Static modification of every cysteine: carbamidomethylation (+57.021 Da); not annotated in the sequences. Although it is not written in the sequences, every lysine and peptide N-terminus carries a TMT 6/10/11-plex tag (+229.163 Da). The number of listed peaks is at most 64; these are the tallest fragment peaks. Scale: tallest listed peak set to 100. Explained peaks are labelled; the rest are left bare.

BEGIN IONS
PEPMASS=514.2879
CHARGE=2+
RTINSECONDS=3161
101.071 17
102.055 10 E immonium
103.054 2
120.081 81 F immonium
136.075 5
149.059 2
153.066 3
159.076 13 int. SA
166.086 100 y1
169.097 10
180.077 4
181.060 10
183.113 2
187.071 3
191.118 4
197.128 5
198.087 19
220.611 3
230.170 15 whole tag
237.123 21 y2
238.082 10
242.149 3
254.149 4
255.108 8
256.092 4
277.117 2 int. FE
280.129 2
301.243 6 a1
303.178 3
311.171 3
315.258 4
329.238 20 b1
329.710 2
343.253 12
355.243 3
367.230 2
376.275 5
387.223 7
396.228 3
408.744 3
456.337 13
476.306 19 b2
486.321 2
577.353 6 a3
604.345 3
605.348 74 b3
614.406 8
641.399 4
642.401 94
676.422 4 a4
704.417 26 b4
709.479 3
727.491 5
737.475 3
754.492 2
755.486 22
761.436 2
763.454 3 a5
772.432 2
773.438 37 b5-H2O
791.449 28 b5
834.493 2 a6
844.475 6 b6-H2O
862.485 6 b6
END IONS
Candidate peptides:
#1 VFEVSAF: 99%
Modified residues: only the fixed ones
Molecular formula: C47[13C]4H75N8[15N]O13
Mass error: +2.3 ppm
Intensity explained: 60%
Cleavages seen: 6 of 6
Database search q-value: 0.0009
Protein's organism: Oceanidesulfovibrio marinus
Measured neutral mass: 1026.561 Da

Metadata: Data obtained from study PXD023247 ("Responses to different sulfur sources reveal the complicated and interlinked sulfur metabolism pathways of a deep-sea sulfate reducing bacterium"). The specimen is from Oceanidesulfovibrio marinus. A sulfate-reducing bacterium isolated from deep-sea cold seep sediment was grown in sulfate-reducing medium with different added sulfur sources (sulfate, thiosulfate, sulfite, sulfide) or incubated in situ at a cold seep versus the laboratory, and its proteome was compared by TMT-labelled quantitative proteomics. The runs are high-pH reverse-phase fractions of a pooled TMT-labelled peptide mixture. Sample conditions: run type: fraction series; strain: CS1; material: cells. The proteins underwent trypsin digestion. Measured on Q Exactive Plus (HCD).